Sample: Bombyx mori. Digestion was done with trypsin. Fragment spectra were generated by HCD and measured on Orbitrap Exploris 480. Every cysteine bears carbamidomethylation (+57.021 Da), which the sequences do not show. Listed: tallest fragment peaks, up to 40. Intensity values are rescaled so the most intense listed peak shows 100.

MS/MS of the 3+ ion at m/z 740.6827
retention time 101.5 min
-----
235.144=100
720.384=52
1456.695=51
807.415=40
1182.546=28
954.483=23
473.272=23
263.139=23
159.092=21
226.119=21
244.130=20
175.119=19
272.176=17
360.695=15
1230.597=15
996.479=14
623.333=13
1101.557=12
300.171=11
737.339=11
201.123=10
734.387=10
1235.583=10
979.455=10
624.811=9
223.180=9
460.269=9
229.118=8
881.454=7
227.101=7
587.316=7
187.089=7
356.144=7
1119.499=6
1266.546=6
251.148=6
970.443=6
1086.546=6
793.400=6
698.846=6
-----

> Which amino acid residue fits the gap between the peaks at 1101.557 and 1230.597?
The residue mass of glutamate (E) is 129.043, which matches the gap of 129.040.

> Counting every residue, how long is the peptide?
Peptide length = 17 residues.

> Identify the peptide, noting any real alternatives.
YVEEDKPEEFFSPYVWR [99%]

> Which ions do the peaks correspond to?
175.119 → y1
460.269 → y3
623.333 → y4
720.384 → y5
360.695 → y5²⁺
807.415 → y6
954.483 → y7
1101.557 → y8
1230.597 → y9
1456.695 → y11
979.455 → y15²⁺
263.139 → b2
1119.499 → b9
1266.546 → b10
970.443 → y15-H2O²⁺
235.144 → a2
201.123 → int VE-CO
227.101 → int PE
229.118 → int VE
244.130 → int DK
356.144 → int PEE
159.092 → W immonium

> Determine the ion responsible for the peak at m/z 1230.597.
The signal at m/z 1230.597 is annotated y9: the last 9 residues (EFFSPYVWR), charge 1+.

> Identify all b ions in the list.
b2, b9 and b10.

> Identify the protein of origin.
Dymeclin (A0A8R1WLK8), residues 677 to 693.

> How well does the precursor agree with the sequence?
m/z calculated: 740.6810. Resulting error: +2.3 ppm.